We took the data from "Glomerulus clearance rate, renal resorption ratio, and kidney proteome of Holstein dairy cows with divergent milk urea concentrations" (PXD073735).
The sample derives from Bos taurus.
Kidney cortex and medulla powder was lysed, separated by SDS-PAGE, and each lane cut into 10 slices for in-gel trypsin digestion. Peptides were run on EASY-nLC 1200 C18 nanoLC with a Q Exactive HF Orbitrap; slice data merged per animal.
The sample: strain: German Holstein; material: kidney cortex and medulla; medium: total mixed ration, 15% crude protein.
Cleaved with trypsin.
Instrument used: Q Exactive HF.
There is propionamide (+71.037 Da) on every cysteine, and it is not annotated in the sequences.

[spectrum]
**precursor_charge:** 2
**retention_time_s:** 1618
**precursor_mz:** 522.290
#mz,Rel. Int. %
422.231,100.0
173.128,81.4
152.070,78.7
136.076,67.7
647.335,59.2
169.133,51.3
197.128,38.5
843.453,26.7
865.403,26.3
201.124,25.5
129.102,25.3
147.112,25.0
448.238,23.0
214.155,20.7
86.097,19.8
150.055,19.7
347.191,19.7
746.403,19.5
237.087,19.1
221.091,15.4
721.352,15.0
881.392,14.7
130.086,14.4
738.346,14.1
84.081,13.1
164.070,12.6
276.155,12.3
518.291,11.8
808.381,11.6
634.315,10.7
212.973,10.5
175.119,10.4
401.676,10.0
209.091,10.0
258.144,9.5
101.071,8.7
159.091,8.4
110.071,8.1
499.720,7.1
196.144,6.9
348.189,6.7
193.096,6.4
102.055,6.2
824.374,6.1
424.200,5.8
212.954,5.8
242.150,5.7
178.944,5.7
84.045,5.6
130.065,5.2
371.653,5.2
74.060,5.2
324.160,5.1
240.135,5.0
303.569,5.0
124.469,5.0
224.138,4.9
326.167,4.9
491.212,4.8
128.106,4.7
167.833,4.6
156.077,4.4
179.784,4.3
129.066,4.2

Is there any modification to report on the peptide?
Negative.

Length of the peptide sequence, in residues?
10 residues long.

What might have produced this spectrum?
- TVPVEAVNSK [near certain, 99%]

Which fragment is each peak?
a1 74.060 | Imm-E-H2O 84.045 | Imm-K-NH3 84.081 | Imm-E 102.055 | y1-H2O 129.102 | y1-NH3 130.086 | y1 147.112 | a2 173.128 | b2 201.124 | y3 348.189 | y8(2+) 422.231 | y5 518.291 | y6 647.335 | y7 746.403 | y8 843.453

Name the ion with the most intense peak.
It is y8(2+) at m/z 422.231: the last 8 residues (PVEAVNSK), charge 2+.

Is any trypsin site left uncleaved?
Zero.

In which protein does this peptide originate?
Src substrate cortactin (CTTN, Q1RMR3), residues 337 to 346.

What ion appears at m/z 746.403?
The peak at m/z 746.403 is assigned to y7, which represents the last 7 residues (VEAVNSK), charge 1+.